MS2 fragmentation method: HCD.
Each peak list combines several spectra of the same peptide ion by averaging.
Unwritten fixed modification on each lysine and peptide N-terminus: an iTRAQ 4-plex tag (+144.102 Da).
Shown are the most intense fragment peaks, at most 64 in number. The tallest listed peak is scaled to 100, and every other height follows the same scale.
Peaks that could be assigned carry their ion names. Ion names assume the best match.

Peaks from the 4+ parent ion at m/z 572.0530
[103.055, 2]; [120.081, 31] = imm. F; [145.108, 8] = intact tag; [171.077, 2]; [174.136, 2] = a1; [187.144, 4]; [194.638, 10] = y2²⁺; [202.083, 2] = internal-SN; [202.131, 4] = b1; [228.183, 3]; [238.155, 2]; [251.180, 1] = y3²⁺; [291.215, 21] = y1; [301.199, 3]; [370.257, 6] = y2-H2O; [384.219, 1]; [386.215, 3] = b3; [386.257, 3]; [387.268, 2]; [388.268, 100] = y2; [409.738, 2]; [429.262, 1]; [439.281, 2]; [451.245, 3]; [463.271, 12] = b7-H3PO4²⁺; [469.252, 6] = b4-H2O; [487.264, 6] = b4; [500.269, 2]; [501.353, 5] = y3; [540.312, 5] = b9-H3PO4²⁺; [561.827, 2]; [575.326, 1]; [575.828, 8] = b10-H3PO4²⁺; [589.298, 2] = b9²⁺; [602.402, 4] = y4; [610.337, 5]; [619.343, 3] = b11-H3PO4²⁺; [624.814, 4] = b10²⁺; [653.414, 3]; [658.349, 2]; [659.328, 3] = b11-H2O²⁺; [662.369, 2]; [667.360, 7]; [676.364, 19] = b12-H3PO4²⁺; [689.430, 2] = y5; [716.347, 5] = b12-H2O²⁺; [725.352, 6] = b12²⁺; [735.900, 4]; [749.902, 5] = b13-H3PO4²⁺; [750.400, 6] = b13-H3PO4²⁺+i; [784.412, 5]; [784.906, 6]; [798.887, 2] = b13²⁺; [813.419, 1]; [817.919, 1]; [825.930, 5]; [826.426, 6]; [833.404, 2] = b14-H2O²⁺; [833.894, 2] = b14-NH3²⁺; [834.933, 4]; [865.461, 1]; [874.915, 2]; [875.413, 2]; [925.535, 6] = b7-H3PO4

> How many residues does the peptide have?
Number of residues: 18.

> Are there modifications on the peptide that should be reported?
Yes, the peptide has phosphorylation on S7.

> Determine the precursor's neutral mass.
2284.183 Da, found by subtracting 1.00728 from the m/z and multiplying the difference by 4.

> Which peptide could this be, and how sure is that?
{"GPSTPKS[+79.9663]PGASNFSTLPK": "good"}